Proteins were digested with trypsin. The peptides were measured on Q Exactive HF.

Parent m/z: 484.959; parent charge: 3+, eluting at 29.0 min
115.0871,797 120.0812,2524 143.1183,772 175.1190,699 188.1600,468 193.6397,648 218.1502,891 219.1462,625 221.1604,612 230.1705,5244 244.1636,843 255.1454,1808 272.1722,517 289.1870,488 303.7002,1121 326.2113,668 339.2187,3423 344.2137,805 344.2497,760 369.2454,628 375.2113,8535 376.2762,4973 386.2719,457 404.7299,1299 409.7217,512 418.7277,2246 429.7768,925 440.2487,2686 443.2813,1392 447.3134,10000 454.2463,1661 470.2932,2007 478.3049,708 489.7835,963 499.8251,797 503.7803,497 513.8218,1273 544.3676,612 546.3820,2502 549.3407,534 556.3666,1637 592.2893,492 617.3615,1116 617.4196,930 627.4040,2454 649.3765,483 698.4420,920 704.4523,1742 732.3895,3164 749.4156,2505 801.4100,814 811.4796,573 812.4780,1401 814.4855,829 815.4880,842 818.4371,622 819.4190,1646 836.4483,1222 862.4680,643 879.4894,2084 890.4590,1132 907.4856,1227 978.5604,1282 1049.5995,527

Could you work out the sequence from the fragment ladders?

With a charge of 3+, the precursor at m/z 484.959 amounts to 1451.855 Da as a neutral molecule.

y series from the C-terminal end, starting value H2O + H+ (19.018):
y1 376.2762: +357.2584 = K(+229.16)
y2 447.3134: +71.0372 = A
y3 546.3820: +99.0686 = V
y4 617.4196: +71.0376 = A
y5 704.4523: +87.0327 = S
Step from the last y ion to MH+: 748.41 = a gap that this step does not resolve

b series read N-terminus first; origin at a proton (1.007):
b1 386.2719: +385.2646 = R with the terminal +229.16
b? 749.4156: +363.1437 = a gap that this step does not resolve
b? 836.4483: +87.0327 = S
b? 907.4856: +71.0373 = A
Last b ion to MH+ minus water: 527.37 = a gap that this step does not resolve

Putting the steps together: [TMT6plex]-R[363.1437]SAVAK[TMT6plex]. This is not a full sequence.

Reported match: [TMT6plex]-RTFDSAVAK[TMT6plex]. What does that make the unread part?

TFD weighs 363.143, for the gap of 363.1437.
Whole peptide: calculated 1451.850 Da, measured 1451.855.

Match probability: 0.99
Ions assigned:
  376.28 y1+
  447.31 y2+
  546.38 y3+
  617.42 y4+
  704.45 y5+
  386.27 b1+
  193.64 b1++
  244.16 b2++
  749.42 b4+
  375.21 b4++
  836.45 b5+
  418.73 b5++
  907.49 b6+
  454.25 b6++
  503.78 b7++
  344.21 y5-NH3++
  470.29 b2-NH3+
  617.36 b3-NH3+
  732.39 b4-NH3+
  818.44 b5-H2O+
  819.42 b5-NH3+
  409.72 b5-H2O++
  890.46 b6-NH3+
  879.49 a6+
  120.08 F immonium
  230.17 tag ion